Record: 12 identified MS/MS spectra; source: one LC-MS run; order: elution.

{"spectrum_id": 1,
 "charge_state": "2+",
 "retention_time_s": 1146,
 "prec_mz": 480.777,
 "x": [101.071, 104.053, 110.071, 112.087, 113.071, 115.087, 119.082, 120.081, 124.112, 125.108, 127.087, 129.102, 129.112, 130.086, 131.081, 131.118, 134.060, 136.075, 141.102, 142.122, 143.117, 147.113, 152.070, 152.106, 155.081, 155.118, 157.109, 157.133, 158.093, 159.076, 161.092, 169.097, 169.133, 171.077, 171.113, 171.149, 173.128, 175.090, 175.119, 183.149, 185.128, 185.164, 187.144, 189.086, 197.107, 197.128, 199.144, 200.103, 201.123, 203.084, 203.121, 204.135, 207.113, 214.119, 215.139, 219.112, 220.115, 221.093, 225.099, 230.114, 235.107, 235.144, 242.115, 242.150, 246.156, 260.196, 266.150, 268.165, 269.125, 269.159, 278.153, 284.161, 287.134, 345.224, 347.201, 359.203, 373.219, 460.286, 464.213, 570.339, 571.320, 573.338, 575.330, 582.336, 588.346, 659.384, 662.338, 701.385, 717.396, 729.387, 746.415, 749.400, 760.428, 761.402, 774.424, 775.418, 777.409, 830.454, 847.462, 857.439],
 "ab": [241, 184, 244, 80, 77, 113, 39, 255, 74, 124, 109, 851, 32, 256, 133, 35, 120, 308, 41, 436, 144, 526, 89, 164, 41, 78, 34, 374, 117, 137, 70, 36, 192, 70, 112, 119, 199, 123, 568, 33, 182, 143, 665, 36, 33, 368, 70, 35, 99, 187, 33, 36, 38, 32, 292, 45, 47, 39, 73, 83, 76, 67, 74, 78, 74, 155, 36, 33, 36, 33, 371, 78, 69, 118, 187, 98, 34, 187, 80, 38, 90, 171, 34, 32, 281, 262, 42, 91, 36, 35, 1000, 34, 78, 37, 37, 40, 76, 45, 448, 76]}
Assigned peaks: 175.119: y1, 246.156: y2, 347.201: y3, 460.286: y4, 588.346: y5, 659.384: y6, 746.415: y7, 847.462: y8, 215.139: b2, 157.109: y1-H2O, 158.093: y1-NH3, 570.339: y5-H2O, 571.320: y5-NH3, 729.387: y7-NH3, 197.128: b2-H2O, 284.161: b3-H2O, 187.144: a2, 269.125: int(SAQ-H2O), 287.134: int(SAQ), 101.071: immonium Q, 112.087: immonium R-NH3, 129.112: immonium R
Suggested sequence: LTSAQLTAR
Probability correct: 99%
Could also be: nothing close
Order taken from the database: none

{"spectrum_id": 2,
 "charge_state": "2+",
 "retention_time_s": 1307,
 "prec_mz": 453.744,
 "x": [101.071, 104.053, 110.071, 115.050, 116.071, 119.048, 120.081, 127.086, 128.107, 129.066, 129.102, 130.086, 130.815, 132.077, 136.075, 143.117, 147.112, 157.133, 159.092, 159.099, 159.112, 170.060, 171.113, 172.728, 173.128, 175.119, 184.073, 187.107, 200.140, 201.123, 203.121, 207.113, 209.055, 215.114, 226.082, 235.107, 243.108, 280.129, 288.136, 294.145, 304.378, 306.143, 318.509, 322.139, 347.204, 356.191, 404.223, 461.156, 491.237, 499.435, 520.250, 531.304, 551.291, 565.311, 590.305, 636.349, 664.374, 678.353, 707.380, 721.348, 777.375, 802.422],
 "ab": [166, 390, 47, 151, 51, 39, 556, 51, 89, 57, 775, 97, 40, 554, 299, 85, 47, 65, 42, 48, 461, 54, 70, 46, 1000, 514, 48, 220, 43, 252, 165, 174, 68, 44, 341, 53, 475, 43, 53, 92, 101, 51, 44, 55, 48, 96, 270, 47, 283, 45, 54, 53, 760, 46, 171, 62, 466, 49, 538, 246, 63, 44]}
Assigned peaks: 175.119: y1, 347.204: y3, 404.223: y4, 551.291: y5, 664.374: y6, 243.108: b2, 356.191: b3, 226.082: b2-NH3, 215.114: a2, 306.143: int(FGT), 101.071: immonium Q, 120.081: immonium F
Suggested sequence: NQIFGTAR
Probability correct: 99%
Could also be: nothing close
Order taken from the database: N1-Q2, T6-A7

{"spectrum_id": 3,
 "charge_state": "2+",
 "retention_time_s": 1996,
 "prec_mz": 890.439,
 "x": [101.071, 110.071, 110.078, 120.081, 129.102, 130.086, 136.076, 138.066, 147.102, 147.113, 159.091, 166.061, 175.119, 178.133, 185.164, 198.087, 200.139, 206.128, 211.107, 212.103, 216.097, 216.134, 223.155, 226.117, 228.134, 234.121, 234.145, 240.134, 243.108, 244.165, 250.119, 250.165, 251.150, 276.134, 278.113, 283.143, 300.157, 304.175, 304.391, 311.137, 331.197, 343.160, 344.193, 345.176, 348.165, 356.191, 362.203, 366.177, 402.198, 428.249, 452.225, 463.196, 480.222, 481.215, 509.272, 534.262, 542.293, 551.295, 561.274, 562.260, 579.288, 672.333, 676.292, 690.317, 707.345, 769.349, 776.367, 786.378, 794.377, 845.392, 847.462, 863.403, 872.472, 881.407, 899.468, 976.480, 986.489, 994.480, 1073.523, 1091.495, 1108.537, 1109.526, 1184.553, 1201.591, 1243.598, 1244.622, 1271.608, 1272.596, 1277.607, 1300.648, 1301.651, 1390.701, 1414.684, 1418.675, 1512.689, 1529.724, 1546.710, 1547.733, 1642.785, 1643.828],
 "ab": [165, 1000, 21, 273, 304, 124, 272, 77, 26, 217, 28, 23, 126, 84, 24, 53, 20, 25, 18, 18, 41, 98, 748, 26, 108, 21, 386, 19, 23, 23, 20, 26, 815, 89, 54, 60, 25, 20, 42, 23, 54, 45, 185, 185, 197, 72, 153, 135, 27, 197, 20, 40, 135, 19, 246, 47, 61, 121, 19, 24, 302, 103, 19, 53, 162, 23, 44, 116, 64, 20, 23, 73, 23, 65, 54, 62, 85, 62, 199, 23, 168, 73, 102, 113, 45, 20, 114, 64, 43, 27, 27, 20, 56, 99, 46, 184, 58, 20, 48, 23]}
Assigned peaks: 147.113: y1, 234.145: y2, 362.203: y3, 509.272: y4, 672.333: y5, 786.378: y6, 899.468: y7, 986.489: y8, 1073.523: y9, 1201.591: y10, 1300.648: y11, 1414.684: y12, 1529.724: y13, 1642.785: y14, 251.150: b2, 366.177: b3, 480.222: b4, 579.288: b5, 707.345: b6, 794.377: b7, 881.407: b8, 994.480: b9, 1108.537: b10, 1271.608: b11, 1418.675: b12, 1546.710: b13, 129.102: y1-H2O, 130.086: y1-NH3, 216.134: y2-H2O, 344.193: y3-H2O, 345.176: y3-NH3, 769.349: y6-NH3, 1184.553: y10-NH3, 1512.689: y13-NH3, 348.165: b3-H2O, 463.196: b4-NH3, 561.274: b5-H2O, 562.260: b5-NH3, 690.317: b6-NH3, 776.367: b7-H2O, 863.403: b8-H2O, 976.480: b9-H2O, 1091.495: b10-NH3, 223.155: a2, 452.225: a4, 551.295: a5, 1243.598: a11, 198.087: int(QS-H2O), 200.139: int(VQ-CO), 216.097: int(QS), 228.134: int(VQ), 250.119: int(NY-CO), 276.134: int(FQ), 278.113: int(NY), 283.143: int(YF-CO), 311.137: int(YF), 343.160: int(LDN), 402.198: int(VQSS), 101.071: immonium Q, 110.071: immonium H, 120.081: immonium F, 136.076: immonium Y, 1301.651: y11 isotope
Suggested sequence: HLDNVQSSLNYFQSK
Probability correct: 99%
Could also be: nothing close
Order taken from the database: none

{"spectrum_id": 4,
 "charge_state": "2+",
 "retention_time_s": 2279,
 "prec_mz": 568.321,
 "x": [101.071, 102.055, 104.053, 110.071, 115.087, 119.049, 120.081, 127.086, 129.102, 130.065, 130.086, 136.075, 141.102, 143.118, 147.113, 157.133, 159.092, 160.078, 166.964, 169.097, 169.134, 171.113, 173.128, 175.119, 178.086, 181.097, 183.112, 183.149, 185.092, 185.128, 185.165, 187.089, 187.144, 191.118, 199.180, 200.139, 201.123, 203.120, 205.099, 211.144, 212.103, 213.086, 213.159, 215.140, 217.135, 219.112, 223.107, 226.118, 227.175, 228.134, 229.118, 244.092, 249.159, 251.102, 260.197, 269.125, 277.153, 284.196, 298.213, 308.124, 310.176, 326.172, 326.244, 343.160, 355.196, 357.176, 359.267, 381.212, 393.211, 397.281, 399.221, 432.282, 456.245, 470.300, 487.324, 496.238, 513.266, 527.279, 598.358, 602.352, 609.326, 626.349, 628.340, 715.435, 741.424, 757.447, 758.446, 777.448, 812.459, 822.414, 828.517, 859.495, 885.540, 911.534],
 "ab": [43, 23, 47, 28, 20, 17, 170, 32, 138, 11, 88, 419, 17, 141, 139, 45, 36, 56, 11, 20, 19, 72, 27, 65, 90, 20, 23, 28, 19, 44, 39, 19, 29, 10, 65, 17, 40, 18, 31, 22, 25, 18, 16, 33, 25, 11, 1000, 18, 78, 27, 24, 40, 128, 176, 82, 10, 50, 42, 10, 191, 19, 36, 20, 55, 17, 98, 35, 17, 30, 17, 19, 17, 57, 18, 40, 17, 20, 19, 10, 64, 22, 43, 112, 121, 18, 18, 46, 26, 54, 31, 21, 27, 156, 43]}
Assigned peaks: 147.113: y1, 260.197: y2, 359.267: y3, 487.324: y4, 602.352: y5, 715.435: y6, 828.517: y7, 885.540: y8, 251.102: b2, 308.124: b3, 129.102: y1-H2O, 130.086: y1-NH3, 470.300: y4-NH3, 223.107: a2, 143.118: int(GI-CO), 171.113: int(GI), 185.165: int(VI-CO), 199.180: int(II-CO), 200.139: int(QV-CO), 201.123: int(ID-CO), 213.159: int(VI), 227.175: int(II), 228.134: int(QV), 229.118: int(ID), 244.092: int(DQ), 284.196: int(GII), 343.160: int(DQV), 357.176: int(IDQ), 399.221: int(GIID), 456.245: int(IDQV), 101.071: immonium Q, 136.075: immonium Y
Suggested sequence: SYGIIDQVIK
Probability correct: 99%
Could also be: nothing close
Order taken from the database: S1-Y2

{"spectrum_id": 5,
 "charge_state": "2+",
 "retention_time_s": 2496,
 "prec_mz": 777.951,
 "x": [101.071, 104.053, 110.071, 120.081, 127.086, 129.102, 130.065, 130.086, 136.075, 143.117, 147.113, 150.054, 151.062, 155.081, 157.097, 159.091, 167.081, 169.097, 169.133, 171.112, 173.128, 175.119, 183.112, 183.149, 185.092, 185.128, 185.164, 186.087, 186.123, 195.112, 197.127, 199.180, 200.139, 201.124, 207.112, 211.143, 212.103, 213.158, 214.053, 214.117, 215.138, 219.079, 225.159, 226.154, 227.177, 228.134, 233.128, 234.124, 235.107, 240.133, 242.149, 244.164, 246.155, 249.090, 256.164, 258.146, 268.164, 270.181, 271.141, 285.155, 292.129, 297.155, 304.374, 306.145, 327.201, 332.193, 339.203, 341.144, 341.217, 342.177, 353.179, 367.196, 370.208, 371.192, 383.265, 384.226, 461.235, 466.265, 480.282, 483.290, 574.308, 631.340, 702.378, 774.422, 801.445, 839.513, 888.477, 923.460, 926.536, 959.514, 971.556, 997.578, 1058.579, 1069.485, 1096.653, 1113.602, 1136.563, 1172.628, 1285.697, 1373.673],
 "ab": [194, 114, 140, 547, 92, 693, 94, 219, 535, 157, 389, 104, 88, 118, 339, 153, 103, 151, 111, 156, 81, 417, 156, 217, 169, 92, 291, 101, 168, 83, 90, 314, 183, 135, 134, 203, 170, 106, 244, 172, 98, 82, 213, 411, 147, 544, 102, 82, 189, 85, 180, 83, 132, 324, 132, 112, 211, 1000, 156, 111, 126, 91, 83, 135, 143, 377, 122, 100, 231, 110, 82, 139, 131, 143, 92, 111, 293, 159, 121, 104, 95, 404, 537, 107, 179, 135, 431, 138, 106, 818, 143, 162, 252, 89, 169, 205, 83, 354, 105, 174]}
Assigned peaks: 147.113: y1, 332.193: y3, 461.235: y4, 631.340: y6, 702.378: y7, 801.445: y8, 888.477: y9, 959.514: y10, 1058.579: y11, 1172.628: y12, 157.097: b2, 270.181: b3, 383.265: b4, 130.086: y1-NH3, 258.146: y2-NH3, 480.282: b5-NH3, 129.102: a2, 228.134: int(VAG), 242.149: int(AGI), 285.155: int(NVA), 327.201: int(INV), 341.217: int(IIN), 371.192: int(AGIE), 101.071: immonium Q
Suggested sequence: GVIINVASVAGIEGQK
Probability correct: 90%
Could also be: nothing close
Order taken from the database: G1-V2, G11-I12, G14-Q15

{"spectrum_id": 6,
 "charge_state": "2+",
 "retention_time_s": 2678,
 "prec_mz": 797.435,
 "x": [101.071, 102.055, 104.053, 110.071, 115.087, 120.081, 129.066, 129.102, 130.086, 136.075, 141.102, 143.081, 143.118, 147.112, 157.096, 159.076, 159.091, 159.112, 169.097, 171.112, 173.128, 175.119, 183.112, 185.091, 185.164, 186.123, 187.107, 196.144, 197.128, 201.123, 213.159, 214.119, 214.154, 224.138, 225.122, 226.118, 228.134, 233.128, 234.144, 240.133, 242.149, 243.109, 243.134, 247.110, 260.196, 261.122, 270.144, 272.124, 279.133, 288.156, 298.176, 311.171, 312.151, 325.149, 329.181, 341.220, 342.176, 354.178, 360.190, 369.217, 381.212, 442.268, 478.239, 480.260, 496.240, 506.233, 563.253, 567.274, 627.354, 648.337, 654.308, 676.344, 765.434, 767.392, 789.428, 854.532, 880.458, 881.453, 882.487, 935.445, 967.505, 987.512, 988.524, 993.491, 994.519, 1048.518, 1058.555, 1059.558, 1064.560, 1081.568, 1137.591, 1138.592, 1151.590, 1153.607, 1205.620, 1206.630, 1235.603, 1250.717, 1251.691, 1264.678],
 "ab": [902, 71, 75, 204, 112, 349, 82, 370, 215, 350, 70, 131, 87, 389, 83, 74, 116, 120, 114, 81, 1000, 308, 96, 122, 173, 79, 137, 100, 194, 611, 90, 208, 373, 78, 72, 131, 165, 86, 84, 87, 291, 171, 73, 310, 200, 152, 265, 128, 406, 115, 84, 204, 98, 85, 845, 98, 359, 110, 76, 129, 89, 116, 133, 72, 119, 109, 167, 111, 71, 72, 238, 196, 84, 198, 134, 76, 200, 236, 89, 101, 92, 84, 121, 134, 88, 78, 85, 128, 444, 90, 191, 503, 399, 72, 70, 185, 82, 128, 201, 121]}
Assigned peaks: 147.112: y1, 260.196: y2, 506.233: b5, 563.253: b6, 676.344: b7, 789.428: b8, 993.491: b10, 1235.603: b12, 129.102: y1-H2O, 130.086: y1-NH3, 854.532: y8-CH4SO, 183.112: a2, 478.239: a5, 765.434: parent-CH4SO++, 101.071: immonium Q, 102.055: immonium E, 104.053: immonium M, 110.071: immonium H
Suggested sequence: [-17.0265]-QVASHGIIGM[+15.9949]LEVIK
Probability correct: 90%
Could also be: nothing close
Order taken from the database: Q1-H5, G9-M10, L11-E12

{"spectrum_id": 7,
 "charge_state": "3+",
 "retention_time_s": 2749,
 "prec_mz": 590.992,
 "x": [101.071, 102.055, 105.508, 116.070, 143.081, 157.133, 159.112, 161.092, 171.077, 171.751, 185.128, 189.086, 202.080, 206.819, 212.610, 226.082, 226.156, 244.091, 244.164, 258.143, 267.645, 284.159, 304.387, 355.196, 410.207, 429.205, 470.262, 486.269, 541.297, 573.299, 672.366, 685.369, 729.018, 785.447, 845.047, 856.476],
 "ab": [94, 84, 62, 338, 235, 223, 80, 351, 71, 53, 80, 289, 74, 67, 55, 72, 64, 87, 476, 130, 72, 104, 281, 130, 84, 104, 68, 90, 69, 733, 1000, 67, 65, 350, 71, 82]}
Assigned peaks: 244.164: y2, 486.269: y4, 573.299: y5, 672.366: y6, 785.447: y7, 856.476: y8, 189.086: b2, 226.156: y2-H2O, 355.196: y3-NH3, 171.077: b2-H2O, 284.159: b3-H2O, 470.262: b5-H2O, 541.297: b6-H2O, 161.092: a2, 157.133: int(AL-CO), 185.128: int(AL), 202.080: int(SN), 226.082: int(EN-H2O), 244.091: int(EN), 258.143: int(SVA), 429.205: int(VSNQ), 101.071: immonium Q, 102.055: immonium E
Suggested sequence: STISVALENALVSNQPK
Probability correct: 90%
Could also be: nothing close
Order taken from the database: S1-T2, I3-N9, N14-Q15, P16-K17

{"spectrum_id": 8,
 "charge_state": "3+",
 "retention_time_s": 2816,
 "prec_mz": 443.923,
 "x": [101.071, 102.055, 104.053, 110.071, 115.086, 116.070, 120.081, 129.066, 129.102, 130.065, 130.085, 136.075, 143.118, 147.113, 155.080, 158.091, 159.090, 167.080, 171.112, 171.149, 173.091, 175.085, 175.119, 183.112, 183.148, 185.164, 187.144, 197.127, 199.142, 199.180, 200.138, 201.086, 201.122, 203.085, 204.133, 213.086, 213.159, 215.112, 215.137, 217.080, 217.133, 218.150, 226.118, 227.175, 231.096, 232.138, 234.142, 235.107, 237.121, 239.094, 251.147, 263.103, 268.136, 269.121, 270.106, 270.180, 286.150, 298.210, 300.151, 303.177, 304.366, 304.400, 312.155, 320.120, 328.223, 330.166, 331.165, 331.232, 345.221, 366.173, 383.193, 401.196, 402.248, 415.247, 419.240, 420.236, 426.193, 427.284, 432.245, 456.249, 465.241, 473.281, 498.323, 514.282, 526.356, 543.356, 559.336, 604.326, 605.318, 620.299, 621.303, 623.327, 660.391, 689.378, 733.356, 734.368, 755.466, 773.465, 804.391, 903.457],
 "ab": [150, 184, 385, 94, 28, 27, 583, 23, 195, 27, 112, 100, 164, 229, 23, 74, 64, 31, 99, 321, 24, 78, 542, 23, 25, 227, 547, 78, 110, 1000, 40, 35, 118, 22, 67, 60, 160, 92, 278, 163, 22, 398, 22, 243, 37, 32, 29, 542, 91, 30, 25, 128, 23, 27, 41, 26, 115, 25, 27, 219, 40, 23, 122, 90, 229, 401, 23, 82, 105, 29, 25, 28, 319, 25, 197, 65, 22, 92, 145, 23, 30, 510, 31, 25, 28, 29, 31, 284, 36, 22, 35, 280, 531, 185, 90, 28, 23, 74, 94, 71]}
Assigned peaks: 175.119: y1, 303.177: y2, 402.248: y3, 473.281: y4, 604.326: y5, 733.356: y6, 804.391: y7, 903.457: y8, 215.137: b2, 328.223: b3, 427.284: b4, 526.356: b5, 158.091: y1-NH3, 286.150: y2-NH3, 456.249: y4-NH3, 197.127: b2-H2O, 187.144: a2, 270.180: int(VVA), 300.151: int(VAE), 101.071: immonium Q, 102.055: immonium E, 104.053: immonium M
Suggested sequence: TLLVVAEMAVQR
Probability correct: 99%
Could also be: nothing close
Order taken from the database: T1-L2

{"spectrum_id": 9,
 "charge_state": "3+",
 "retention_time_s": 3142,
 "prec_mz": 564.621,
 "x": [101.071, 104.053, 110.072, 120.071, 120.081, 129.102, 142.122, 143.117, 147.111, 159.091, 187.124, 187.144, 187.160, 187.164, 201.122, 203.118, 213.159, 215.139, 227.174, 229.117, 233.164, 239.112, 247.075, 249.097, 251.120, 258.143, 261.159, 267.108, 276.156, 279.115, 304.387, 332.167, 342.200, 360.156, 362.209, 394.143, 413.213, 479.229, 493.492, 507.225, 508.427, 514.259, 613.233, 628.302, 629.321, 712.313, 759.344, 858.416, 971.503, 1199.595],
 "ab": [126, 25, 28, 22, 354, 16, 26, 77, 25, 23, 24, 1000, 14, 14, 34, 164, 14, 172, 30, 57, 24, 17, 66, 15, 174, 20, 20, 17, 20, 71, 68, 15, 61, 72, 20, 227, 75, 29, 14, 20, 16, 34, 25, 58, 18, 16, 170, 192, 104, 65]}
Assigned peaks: 147.111: y1, 276.156: y2, 413.213: y3, 514.259: y4, 628.302: y5, 759.344: y6, 858.416: y7, 971.503: y8, 1199.595: y10, 215.139: b2, 362.209: b3, 129.102: y1-H2O, 258.143: y2-H2O, 187.144: a2, 201.122: int(DL-CO), 213.159: int(LV), 227.174: int(LL), 229.117: int(DL), 233.164: int(LF-CO), 239.112: int(TH), 247.075: int(MD), 249.097: int(HE-H2O), 251.120: int(FM-CO), 261.159: int(LF), 267.108: int(HE), 279.115: int(FM), 342.200: int(DLL), 360.156: int(MDL), 394.143: int(FMD), 507.225: int(LFMD), 104.053: immonium M, 110.072: immonium H, 120.081: immonium F
Suggested sequence: TLFMDLLVMNTHEK
Probability correct: 99%
Could also be: nothing close
Order taken from the database: T1-L2, D5-L6

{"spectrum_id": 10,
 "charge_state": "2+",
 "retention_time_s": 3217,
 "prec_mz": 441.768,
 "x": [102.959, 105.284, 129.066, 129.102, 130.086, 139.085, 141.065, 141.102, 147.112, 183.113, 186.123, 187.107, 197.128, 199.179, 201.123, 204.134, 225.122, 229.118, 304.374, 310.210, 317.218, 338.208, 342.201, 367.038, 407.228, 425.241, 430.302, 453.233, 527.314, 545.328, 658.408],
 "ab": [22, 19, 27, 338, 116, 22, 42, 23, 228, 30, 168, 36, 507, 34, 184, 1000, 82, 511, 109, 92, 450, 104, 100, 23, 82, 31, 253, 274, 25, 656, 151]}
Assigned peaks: 147.112: y1, 204.134: y2, 317.218: y3, 430.302: y4, 545.328: y5, 658.408: y6, 225.122: b2, 338.208: b3, 453.233: b4, 129.102: y1-H2O, 130.086: y1-NH3, 186.123: y2-H2O, 187.107: y2-NH3, 527.314: y5-H2O, 197.128: a2, 310.210: a3, 425.241: a4, 201.123: int(ID-CO), 229.118: int(ID), 342.201: int(LID)
Suggested sequence: [-17.0265]-QLIDLLGK
Probability correct: 99%
Could also be: nothing close
Order taken from the database: Q1-L2

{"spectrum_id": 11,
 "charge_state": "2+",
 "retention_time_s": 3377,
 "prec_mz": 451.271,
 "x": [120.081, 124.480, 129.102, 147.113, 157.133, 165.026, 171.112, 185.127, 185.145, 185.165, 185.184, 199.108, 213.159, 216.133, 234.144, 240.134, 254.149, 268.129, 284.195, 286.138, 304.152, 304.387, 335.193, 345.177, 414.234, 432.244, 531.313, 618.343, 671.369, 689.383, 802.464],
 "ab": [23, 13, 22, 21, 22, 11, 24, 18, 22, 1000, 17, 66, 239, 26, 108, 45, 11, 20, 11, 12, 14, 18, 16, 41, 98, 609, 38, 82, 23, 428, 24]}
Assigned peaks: 147.113: y1, 234.144: y2, 335.193: y3, 432.244: y4, 531.313: y5, 618.343: y6, 689.383: y7, 802.464: y8, 213.159: b2, 284.195: b3, 129.102: y1-H2O, 216.133: y2-H2O, 414.234: y4-H2O, 671.369: y7-H2O, 185.165: a2, 157.133: int(IA-CO), 171.112: int(PT-CO), 185.127: int(IA), 199.108: int(PT), 268.129: int(PTS-H2O), 286.138: int(PTS)
Suggested sequence: VIASVPTSK
Probability correct: 99%
Could also be: nothing close
Order taken from the database: none

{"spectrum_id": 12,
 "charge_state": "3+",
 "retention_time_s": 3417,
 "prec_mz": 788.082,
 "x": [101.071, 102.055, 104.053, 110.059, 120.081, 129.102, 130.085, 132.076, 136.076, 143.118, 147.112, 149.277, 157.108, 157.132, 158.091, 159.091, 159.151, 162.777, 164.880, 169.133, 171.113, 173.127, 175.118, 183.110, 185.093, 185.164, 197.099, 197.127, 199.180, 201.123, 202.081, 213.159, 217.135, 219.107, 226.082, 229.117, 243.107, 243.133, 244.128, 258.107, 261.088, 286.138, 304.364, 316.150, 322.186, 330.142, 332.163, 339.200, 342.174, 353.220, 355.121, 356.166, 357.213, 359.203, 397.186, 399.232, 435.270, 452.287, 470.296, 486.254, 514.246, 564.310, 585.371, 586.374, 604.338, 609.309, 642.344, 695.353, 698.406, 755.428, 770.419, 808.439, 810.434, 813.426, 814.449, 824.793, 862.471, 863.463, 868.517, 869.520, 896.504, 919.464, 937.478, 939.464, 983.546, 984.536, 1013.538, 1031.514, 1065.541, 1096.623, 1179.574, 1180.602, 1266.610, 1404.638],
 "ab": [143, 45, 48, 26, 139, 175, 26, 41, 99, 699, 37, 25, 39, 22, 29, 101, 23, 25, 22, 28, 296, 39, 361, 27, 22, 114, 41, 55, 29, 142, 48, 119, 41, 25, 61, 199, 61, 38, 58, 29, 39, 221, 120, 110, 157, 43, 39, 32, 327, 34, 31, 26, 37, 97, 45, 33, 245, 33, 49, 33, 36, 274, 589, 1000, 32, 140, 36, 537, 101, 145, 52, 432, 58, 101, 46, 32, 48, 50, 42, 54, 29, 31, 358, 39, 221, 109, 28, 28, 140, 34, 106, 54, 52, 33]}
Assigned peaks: 175.118: y1, 322.186: y2, 435.270: y3, 564.310: y4, 695.353: y5, 808.439: y6, 937.478: y7, 1065.541: y8, 1179.574: y9, 1266.610: y10, 171.113: b2, 286.138: b3, 514.246: b5, 642.344: b6, 755.428: b7, 868.517: b8, 983.546: b9, 1096.623: b10, 157.108: y1-H2O, 158.091: y1-NH3, 919.464: y7-H2O, 143.118: a2, 486.254: a5, 173.127: int(LS-CO), 183.110: int(LS-H2O), 201.123: int(LS), 202.081: int(SN), 229.117: int(ID), 243.107: int(NQ), 243.133: int(EL), 244.128: int(DK), 258.107: int(QE), 261.088: int(ME), 316.150: int(DLS), 330.142: int(SNQ), 357.213: int(LDK), 470.296: int(LDKL), 101.071: immonium Q, 102.055: immonium E, 104.053: immonium M, 120.081: immonium F
Suggested sequence: GIDLDKLLDLSNQELMELFR
Probability correct: 99%
Could also be: nothing close
Order taken from the database: G1-I2, L4-D5

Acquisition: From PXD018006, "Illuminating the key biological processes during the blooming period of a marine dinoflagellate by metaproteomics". Organism(s): Prorocentrum donghaiense. The sample: material: cells (field phytoplankton); setting: coastal sea, dinoflagellate bloom area; extract: tryptic peptides, high-pH reversed-phase fraction. The proteins underwent trypsin digestion. Measured on Q Exactive HF (HCD).